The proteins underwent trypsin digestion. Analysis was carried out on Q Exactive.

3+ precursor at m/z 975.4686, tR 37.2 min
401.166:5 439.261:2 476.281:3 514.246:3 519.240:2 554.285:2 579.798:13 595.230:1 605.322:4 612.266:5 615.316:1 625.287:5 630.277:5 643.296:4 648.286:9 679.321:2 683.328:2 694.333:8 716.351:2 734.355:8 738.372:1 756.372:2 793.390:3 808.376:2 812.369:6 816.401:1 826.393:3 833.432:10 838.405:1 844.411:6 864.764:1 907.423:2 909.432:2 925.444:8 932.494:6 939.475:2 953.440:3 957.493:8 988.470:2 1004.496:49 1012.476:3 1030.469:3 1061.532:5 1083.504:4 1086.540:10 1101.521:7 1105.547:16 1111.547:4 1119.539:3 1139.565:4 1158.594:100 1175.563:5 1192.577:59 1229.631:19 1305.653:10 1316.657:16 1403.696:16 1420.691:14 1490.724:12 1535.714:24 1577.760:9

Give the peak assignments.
{"476.281": "y(4)", "605.322": "y(5) +E", "734.355": "y(6) +E", "833.432": "y(7) +V", "932.494": "y(8) +V", "1061.532": "y(9) +E", "1158.594": "y(10) +P", "579.798": "y(10)++", "1229.631": "y(11) +A", "615.316": "y(11)++", "1316.657": "y(12) +S", "1403.696": "y(13) +S", "1490.724": "y(14) +S", "1577.760": "y(15) +S", "519.240": "b(5)", "648.286": "b(6) +E", "844.411": "b(8) +PV", "957.493": "b(9) +L", "1086.540": "b(10) +E", "716.351": "y(6)-H2O", "816.401": "y(7)-NH3", "630.277": "b(6)-H2O", "826.393": "b(8)-H2O", "939.475": "b(9)-H2O", "554.285": "int. PEVVE", "683.328": "int. PEVVEE"}

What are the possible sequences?
- STTTQEPVLESSSSSSSAPEVVEEEISK (99%)

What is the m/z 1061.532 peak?
That peak, m/z 1061.532, is y(9): the last 9 residues (EVVEEEISK), charge 1+.

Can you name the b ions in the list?
b5, b6, b8, b9 and b10.